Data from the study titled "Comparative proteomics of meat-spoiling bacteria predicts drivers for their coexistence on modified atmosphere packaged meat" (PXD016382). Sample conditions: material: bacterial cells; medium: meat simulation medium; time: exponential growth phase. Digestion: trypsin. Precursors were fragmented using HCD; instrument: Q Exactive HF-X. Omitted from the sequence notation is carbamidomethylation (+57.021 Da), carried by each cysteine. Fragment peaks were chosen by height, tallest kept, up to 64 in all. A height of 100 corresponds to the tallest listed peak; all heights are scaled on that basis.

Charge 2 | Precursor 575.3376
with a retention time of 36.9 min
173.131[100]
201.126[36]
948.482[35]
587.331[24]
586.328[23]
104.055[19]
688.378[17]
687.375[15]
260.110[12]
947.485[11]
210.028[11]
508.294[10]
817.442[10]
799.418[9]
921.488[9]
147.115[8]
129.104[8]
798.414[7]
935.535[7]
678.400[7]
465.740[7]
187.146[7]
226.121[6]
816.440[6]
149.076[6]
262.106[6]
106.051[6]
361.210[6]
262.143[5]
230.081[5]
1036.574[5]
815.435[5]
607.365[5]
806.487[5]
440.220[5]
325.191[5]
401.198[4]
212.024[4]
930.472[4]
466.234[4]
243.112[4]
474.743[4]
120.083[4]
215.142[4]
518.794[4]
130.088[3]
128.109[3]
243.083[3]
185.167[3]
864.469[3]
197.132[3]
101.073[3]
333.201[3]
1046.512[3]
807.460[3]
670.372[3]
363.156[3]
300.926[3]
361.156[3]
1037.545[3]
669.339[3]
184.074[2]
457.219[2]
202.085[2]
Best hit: ITEAAEFIKK, probable, 90%
PTMs: none
Chemical formula: C53H88N12O16
Monoisotopic mass: 1148.6441 Da
Bonds covered: 4 of 9
Protein: Purine nucleoside phosphorylase (RAK27_17435, A0AAW9K6X1)
Order not fixed by the main ion series: A4-K9
Peak annotations:
Imm-F 120.083
y1-H2O 129.104
y1-NH3 130.088
y1 147.115
a2 187.146
b2-H2O 197.132
b2 215.142
y9++ 518.794
y7 806.487
y8 935.535
y9 1036.574
Looks chimeric with: SIMQTPQVDK, charge 2, m/z 573.80; its peaks: b2 201.126, y2 262.143, y3 361.210, y5 586.328, y6 687.375, y7 815.435